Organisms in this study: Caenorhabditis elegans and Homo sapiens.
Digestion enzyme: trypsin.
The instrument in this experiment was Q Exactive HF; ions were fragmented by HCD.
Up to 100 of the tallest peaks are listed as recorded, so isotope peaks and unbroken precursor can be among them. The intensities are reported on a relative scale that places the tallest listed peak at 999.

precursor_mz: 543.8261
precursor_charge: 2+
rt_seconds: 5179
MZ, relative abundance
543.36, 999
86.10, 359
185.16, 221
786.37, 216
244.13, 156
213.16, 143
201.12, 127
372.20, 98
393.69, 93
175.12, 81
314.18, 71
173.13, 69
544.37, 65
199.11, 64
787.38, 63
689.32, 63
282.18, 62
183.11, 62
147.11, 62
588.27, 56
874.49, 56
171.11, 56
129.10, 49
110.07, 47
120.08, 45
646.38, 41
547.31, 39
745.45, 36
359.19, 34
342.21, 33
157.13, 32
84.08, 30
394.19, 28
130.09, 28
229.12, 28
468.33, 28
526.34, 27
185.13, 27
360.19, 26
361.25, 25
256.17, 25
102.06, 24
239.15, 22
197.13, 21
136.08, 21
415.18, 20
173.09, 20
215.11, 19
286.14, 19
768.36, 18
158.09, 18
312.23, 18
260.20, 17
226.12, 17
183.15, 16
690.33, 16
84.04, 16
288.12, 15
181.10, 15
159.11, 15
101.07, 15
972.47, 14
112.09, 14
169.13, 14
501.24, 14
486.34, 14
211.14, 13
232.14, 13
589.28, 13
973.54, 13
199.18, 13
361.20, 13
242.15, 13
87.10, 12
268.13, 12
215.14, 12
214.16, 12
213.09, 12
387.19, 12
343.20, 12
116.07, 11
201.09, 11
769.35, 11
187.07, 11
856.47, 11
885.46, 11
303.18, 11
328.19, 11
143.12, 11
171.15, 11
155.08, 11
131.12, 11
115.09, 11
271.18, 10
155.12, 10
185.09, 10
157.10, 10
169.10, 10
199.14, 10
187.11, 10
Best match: IVEVVGETLK 99%
PTMs: none
Monoisotopic mass: 1085.6332 Da
Error: +4.1 ppm
Matched intensity: 28%
Bond coverage: 7 of 9
Protein match: Threonylcarbamoyladenosine tRNA methylthiotransferase (Y92H12BL.1, Q8MXQ7)
Location: 29-38
Taxon: Caenorhabditis elegans
Residues whose order the peaks leave open: I1-V2, G6-E7
Interpreted peaks: immonium E-H2O (84.04) | immonium K-NH3 (84.08) | immonium L/I (86.10) | immonium L/I isotope (87.10) | immonium E (102.06) | y1-H2O (129.10) | y1-NH3 (130.09) | y1 (147.11) | a2 (185.16) | b2 (213.16) | int(VVG) (256.17) | y2 (260.20) | int(VGE-H2O) (268.13) | int(VGE) (286.14) | int(GET) (288.12) | int(VEV) (328.19) | b3 (342.21) | y3 (361.25) | int(VGET) (387.19) | y5 (547.31) | y6 (646.38) | y7 (745.45) | y8-H2O (856.47) | y8 (874.49)